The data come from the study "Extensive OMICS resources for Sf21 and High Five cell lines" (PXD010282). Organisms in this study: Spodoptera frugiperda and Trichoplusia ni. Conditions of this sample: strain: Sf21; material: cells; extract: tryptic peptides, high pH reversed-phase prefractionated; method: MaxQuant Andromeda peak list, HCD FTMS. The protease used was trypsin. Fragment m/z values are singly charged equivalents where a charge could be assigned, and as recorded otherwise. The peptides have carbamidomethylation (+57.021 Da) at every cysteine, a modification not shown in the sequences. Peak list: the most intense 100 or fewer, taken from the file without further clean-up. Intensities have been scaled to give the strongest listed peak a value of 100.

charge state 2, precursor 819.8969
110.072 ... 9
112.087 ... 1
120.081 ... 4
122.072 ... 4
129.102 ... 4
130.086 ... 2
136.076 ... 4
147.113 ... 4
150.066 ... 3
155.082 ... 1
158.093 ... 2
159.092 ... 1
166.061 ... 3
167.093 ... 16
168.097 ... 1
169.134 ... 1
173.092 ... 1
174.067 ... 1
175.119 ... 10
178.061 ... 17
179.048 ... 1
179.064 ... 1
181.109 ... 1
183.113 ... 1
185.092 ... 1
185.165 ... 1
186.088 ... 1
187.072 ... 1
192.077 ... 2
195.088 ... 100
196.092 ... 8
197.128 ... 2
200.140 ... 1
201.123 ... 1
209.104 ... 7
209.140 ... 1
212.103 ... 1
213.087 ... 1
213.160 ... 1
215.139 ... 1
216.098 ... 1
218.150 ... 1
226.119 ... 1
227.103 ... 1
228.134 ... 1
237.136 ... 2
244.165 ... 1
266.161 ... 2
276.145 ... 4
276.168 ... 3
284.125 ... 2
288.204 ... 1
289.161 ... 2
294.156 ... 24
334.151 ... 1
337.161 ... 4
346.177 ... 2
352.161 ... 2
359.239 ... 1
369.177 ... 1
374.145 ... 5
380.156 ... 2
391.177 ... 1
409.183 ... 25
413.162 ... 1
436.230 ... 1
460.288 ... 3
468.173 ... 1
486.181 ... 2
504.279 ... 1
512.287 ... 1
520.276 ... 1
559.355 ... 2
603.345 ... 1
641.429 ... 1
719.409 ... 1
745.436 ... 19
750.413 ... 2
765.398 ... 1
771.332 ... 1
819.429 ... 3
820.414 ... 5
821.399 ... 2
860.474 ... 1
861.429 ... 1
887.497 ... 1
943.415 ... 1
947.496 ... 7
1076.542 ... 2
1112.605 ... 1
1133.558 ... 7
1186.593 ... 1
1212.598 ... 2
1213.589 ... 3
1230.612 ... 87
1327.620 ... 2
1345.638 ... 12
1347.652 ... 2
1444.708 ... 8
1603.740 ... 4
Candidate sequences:
* GHVDPGESDWVTALR, 0.99
Calculated monoisotopic mass: 1637.7798 Da
Precursor mass error: -0.3 ppm
From protein: Bis(5'-nucleosyl)-tetraphosphatase [asymmetrical] (LOC118265946, A0A2H1WF52)
Position in protein: 38-52
Organism: Spodoptera frugiperda
Neutral mass: 1637.779 Da
Stretches of unproven order: G1-H2, S8-D9
Ions assigned:
110.072	imm(H)
112.087	imm(R-NH3)
155.082	PG internal
158.093	y1-NH3
159.092	imm(W)
167.093	a2
168.097	a2 M+1
173.092	TA internal
175.119	y1
183.113	VT-H2O internal
185.092	DP-CO internal
187.072	GE internal
195.088	b2
196.092	b2 M+1
201.123	VT internal
209.140	HV-CO internal
213.087	DP internal
237.136	HV internal
266.161	a3
276.145	b3-H2O
284.125	PGE internal
288.204	y2
294.156	b3
352.161	HVD internal
359.239	y3
369.177	VDPG internal
391.177	b4-H2O
409.183	b4
460.288	y4
486.181	PGESD internal
559.355	y5
745.436	y6
947.496	y8
1076.542	y9
1133.558	y10
1212.598	y11-H2O
1213.589	y11-NH3
1230.612	y11
1327.620	y12-H2O
1345.638	y12
1444.708	y13